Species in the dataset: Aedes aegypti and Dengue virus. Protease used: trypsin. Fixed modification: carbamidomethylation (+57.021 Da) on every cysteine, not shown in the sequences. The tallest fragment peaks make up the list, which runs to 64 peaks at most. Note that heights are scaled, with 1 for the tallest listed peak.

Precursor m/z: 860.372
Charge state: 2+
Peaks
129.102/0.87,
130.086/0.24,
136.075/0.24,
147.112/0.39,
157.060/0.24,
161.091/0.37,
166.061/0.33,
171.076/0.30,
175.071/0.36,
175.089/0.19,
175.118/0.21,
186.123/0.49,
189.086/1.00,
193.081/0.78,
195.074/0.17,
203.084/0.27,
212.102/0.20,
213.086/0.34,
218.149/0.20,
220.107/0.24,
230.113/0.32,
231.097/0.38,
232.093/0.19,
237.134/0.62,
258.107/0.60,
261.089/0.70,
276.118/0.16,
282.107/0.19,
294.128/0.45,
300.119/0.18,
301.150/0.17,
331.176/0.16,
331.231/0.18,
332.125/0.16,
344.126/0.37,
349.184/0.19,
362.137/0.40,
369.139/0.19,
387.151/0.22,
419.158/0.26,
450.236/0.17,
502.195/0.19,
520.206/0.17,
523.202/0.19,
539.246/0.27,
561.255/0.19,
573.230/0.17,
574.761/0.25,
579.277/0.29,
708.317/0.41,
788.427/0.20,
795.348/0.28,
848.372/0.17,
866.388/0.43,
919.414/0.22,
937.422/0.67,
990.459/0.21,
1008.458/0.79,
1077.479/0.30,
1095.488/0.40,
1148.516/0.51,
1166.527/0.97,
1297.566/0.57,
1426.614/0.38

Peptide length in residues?
It has 17 residues.

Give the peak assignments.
{"193.081": "y2 +SS", "294.128": "y3 +T", "186.123": "b2 +GK", "349.184": "b3 +Y", "450.236": "b4 +T", "579.277": "b5 +E", "708.317": "b6 +E", "795.348": "b7 +S", "866.388": "b8 +A", "937.422": "b9 +A", "1008.458": "b10 +A", "1095.488": "b11 +S", "1166.527": "b12 +A", "1297.566": "b13 +M", "1426.614": "b14 +E", "175.071": "y2-18", "276.118": "y3-18", "331.176": "b3-18", "848.372": "b8-18", "919.414": "b9-18", "1077.479": "b11-18", "539.246": "b11-18(2+)", "1148.516": "b12-18", "574.761": "b12-18(2+)", "161.091": "TS-28 internal", "171.076": "TS-18 internal", "175.089": "AM-28 internal", "189.086": "TS internal", "203.084": "AM internal", "212.102": "SAA-18 internal", "213.086": "TE-18 internal", "230.113": "SAA internal", "231.097": "TE internal", "261.089": "ME internal", "301.150": "SAAA internal", "332.125": "AME internal", "344.126": "MET-18 internal", "362.137": "MET internal", "419.158": "SAME internal", "523.202": "YTEE internal", "136.075": "imm(Y)"}

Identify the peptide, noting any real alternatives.
1. GKYTEESAAASAMETSS	near certain, 99%

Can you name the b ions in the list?
b2, b3, b4, b5, b6, b7, b8, b9, b10, b11, b12, b13 and b14.

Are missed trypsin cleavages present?
The peptide has 1, after K2.

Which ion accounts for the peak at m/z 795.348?
The peak at m/z 795.348 comes from b7, that is, the first 7 residues (GKYTEES), charge 1+.

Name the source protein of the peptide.
AAEL005817-PA (AaeL_AAEL005817, A0A1S4FBZ4, Aedes aegypti), residues 135 to 151; number of other genes with the same peptide: 1.